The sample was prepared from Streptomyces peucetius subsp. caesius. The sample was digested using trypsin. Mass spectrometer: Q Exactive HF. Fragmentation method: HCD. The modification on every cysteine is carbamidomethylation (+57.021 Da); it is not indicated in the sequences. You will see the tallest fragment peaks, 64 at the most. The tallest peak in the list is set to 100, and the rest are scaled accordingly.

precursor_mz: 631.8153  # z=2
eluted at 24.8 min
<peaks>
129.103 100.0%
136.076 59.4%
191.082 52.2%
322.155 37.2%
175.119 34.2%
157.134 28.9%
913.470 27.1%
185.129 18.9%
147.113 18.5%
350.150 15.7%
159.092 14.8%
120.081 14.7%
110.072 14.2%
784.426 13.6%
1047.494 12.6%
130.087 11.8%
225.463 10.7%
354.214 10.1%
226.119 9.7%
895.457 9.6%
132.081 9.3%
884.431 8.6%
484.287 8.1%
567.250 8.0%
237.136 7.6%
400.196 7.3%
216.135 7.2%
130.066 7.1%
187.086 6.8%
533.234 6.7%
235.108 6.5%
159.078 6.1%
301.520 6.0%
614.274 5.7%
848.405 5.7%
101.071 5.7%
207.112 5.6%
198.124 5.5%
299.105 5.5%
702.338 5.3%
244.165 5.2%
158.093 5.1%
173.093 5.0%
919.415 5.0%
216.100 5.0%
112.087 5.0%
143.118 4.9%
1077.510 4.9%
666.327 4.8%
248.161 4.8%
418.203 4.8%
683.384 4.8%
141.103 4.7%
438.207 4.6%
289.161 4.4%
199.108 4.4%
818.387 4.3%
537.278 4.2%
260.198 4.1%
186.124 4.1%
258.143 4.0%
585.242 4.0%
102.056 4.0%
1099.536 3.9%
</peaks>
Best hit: YWETAQHVTK [very strong]
Modified residues: none
Molecular formula: C58H83N15O17
Error: +5.5 ppm
Matched intensity: 47%
Bonds covered: 7 of 9
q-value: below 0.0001
Neutral mass: 1261.616 Da
Ion assignments: 129.103 -> y1-H2O, 136.076 -> Imm-Y, 322.155 -> a2, 913.470 -> y8, 147.113 -> y1, 350.150 -> b2, 159.092 -> Imm-W, 110.072 -> Imm-H, 784.426 -> y7, 130.087 -> y1-NH3, 895.457 -> y8-H2O, 484.287 -> y4, 101.071 -> Imm-Q, 248.161 -> y2, 683.384 -> y6, 438.207 -> int(TAQH), 102.056 -> Imm-E, 1099.536 -> y9